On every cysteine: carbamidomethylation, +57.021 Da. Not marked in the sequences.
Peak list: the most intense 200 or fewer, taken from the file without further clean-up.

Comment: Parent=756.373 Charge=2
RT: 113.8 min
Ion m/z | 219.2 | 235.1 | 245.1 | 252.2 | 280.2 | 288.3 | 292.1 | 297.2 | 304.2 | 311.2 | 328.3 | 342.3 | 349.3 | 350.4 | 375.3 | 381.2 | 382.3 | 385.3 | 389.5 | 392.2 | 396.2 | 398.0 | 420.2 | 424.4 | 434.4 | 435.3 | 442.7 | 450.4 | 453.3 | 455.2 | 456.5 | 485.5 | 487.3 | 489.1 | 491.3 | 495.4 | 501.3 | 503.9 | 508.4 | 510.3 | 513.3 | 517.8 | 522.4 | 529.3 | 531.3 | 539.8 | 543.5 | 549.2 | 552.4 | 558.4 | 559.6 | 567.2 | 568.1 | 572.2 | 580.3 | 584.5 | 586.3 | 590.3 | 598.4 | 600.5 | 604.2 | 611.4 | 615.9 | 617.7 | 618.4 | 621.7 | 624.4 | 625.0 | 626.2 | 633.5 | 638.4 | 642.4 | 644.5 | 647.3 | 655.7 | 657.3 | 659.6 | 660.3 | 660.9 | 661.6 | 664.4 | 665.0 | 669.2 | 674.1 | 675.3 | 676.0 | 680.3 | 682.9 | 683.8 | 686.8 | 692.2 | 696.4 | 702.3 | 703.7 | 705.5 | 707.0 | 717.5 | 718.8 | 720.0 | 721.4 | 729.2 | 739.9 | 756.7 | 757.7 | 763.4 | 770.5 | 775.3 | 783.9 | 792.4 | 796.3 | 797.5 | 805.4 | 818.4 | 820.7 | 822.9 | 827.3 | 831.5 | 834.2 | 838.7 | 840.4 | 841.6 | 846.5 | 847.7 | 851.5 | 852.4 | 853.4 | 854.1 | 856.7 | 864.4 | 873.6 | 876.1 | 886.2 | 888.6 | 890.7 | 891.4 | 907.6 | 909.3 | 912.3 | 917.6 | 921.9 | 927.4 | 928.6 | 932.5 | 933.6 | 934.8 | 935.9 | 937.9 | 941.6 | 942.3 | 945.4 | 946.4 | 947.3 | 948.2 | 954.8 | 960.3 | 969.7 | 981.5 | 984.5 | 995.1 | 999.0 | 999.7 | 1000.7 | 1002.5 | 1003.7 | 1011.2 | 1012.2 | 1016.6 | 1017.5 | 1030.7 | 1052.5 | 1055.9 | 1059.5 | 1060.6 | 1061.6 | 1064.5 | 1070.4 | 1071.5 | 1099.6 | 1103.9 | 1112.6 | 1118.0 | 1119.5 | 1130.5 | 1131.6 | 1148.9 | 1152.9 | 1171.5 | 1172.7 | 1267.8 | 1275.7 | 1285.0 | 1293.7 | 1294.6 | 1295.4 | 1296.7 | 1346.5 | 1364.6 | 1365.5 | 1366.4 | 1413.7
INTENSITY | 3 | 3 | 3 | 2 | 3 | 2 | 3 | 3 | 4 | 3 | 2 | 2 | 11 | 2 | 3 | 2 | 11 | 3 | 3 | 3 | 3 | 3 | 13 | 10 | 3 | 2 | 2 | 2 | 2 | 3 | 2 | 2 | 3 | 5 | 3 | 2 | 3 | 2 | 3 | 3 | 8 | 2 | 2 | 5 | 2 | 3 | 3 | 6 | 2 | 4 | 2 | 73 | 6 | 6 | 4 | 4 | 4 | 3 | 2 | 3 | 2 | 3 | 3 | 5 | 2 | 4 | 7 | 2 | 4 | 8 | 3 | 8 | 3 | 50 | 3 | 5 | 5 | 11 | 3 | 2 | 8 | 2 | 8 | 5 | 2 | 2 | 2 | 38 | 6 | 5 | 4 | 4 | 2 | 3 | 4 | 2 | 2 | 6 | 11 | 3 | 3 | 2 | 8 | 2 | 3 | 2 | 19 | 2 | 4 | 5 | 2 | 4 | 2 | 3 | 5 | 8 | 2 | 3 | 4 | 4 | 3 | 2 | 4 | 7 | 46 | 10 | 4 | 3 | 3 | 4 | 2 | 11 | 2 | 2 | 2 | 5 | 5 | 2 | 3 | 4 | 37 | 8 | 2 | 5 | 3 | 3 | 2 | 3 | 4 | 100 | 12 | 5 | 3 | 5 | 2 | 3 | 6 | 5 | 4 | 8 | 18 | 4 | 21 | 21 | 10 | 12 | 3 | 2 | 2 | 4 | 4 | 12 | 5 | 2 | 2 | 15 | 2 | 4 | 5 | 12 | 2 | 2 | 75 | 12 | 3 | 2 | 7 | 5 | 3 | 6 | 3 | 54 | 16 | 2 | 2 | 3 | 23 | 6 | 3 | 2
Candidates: {"VGALTAFDGIGGAYAE": 0.99}
Chemical formula: C68H102N16O23
Calculated monoisotopic mass: 1510.7304 Da
Share of listed intensity explained: 43%
Bond coverage: 12 of 15
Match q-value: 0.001
Protein's organism: Schizosaccharomyces pombe
Termini: one end was not made by the enzyme
Residues the ladder does not order: V1-L4
Interpreted peaks:
m/z 382.3: y3
m/z 495.4: b6-H2O
m/z 513.3: b6
m/z 549.2: y6-H2O
m/z 567.2: y6
m/z 568.1: y6 isotope
m/z 642.4: b7-H2O
m/z 660.3: b7
m/z 680.3: y7
m/z 775.3: b8
m/z 852.4: y9
m/z 853.4: y9 isotope
m/z 945.4: b10
m/z 946.4: b10 isotope
m/z 984.5: b11-H2O
m/z 1002.5: b11
m/z 1052.5: y11-H2O
m/z 1059.5: b12
m/z 1060.6: b12 isotope
m/z 1070.4: y11
m/z 1071.5: y11 isotope
m/z 1112.6: b13-H2O
m/z 1130.5: b13
m/z 1131.6: b13 isotope
m/z 1171.5: y12
m/z 1172.7: y12 isotope
m/z 1293.7: b14
m/z 1294.6: b14 isotope
m/z 1364.6: b15
m/z 1365.5: b15 isotope

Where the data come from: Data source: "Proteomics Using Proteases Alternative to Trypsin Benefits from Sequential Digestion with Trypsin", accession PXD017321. Biological source: Schizosaccharomyces pombe OY26. Conditions of this sample: strain: oy26; material: whole cell lysate; extract: in-gel digest with GluC. The digesting enzyme was Glu-C. Run on LTQ Orbitrap Elite, fragmented with CID. Low-resolution MS/MS; allow 0.5 m/z on fragment masses.